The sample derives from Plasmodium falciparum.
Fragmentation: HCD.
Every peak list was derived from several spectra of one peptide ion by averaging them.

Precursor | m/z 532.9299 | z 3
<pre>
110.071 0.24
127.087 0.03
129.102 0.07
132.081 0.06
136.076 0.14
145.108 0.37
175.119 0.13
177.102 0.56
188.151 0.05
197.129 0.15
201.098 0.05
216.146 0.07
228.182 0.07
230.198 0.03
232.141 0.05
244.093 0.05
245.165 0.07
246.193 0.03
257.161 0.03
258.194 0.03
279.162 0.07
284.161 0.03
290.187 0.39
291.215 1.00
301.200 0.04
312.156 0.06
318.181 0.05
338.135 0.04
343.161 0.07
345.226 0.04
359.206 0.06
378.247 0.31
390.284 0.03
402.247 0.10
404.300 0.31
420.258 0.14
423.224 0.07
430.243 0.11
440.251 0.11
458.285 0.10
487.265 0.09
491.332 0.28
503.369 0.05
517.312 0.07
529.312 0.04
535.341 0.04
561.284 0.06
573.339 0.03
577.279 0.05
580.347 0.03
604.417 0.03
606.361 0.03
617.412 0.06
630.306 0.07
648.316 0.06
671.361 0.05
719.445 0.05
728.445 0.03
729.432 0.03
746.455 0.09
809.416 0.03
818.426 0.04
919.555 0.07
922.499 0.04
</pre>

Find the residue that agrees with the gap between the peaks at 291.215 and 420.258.
With a residue mass of 129.043, glutamate (E) matches the gap of 129.043.

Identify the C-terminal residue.
Lysine, i.e. K.

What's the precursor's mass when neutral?
1595.768 Da, which is the difference m/z − 1.00728 multiplied by 3.

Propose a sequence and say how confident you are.
[+144.1021]-VDAMSMFGGHEK[+144.1021] (prob. 99%)

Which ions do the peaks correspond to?
mz,ion
110.071,immonium H
145.108,whole tag
279.162,y_3 2+
291.215,y_1
359.206,b_2
402.247,a_3
420.258,y_2
430.243,b_3
561.284,b_4
630.306,b_5-H2O
648.316,b_5
671.361,y_5
818.426,y_6

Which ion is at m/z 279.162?
m/z 279.162 is labelled y_3 2+, which refers to the last 3 residues (HEK), charge 2+.

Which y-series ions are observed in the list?
y1, y2, y3, y5 and y6.

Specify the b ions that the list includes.
b2, b3, b4 and b5.